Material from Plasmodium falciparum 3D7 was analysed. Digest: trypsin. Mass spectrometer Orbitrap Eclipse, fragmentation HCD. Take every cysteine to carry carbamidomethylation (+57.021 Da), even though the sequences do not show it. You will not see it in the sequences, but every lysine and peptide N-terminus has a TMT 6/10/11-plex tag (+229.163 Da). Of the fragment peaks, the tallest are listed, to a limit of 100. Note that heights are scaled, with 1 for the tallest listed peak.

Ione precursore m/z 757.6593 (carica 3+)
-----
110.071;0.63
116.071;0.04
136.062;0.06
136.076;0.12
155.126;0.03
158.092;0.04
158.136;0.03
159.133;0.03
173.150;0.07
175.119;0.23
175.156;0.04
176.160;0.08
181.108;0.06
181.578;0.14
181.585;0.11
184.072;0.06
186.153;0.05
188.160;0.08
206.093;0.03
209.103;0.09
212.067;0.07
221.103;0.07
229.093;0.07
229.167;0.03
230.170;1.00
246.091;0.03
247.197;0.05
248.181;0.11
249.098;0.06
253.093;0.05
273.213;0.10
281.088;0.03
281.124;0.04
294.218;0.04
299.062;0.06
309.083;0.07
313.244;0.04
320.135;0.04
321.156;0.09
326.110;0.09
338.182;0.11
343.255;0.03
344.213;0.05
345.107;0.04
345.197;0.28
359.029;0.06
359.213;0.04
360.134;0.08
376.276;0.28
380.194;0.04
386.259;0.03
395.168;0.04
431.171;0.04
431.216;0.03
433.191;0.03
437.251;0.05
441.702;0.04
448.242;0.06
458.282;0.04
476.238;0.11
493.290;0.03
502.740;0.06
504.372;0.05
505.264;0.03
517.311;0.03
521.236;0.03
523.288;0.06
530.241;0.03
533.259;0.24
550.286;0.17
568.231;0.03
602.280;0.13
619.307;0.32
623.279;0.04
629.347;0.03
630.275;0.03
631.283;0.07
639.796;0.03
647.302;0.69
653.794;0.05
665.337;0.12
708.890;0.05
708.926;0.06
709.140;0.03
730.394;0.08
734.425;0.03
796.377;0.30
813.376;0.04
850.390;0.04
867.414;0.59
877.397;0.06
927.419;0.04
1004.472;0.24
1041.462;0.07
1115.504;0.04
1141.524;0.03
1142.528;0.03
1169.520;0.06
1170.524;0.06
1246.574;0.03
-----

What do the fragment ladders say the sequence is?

The uncharged mass of the precursor at m/z 757.6593 (3+) is 2269.956 Da.

y series from the C-terminal end, starting value H2O + H+ (19.018):
y1 175.119: +156.101 = R
y2 338.182: +163.063 = Y
y3 437.251: +99.069 = V
y5 665.337: +228.086 = possibly M + P, or N + N
y6 796.377: +131.040 = M
y7 867.414: +71.037 = A
y8 1004.472: +137.058 = H
y10 1246.574: +242.102 = possibly N + Q
End of the y ladder to MH+: 1024.39 = a gap (residues unknown)

b fragments, read from the N-terminus, starting with one proton (1.007):
b1 345.197: +344.190 = D with the terminal +229.16
b2 476.238: +131.041 = M
b3 533.259: +57.021 = G
b4 647.302: +114.043 = N

From b 647.302, y 1246.574 and the neutral mass: 378.09 = a gap (residues unknown)

That gives DMGN<378.09><242.102>HAM<228.086>VYR; these steps do not settle the rest.

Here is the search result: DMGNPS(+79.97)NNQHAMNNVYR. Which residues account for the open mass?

The gap of 378.09 is PS(+79.97)N, calculated 378.094.
The gap of 242.102 is NQ, calculated 242.102.
The gap of 228.086 is NN, calculated 228.086.
The peptide's calculated mass is 2269.956 Da.

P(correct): 0.99
Ions assigned: tag ion = 230.170, b4 = 647.302, imm(H) = 110.071, y7 = 867.414, a4 = 619.307, y6 = 796.377, b1 = 345.197, b3 = 533.259, y8 = 1004.472, y1 = 175.119, y5 = 665.337, imm(Y) = 136.076, y2 = 338.182, b2 = 476.238, HA internal = 209.103, y2-NH3 = 321.156, MNN internal = 360.134, b8-H3PO4 = 1041.462, NN internal = 229.093, b9-H3PO4 M+1 = 1170.524, HA-CO internal = 181.108, y8 2+ = 502.740, a2 = 448.242, b9-H3PO4 = 1169.520, b10-H3PO4 2+ = 653.794, y3 = 437.251, AMNN internal = 431.171, b6-H3PO4 = 813.376, y9-NH3 = 1115.504, y7-NH3 = 850.390, b7-H3PO4 = 927.419, y1-NH3 = 158.092, y10 = 1246.574, MN internal = 246.091, b4-NH3 = 630.275, a3 = 505.264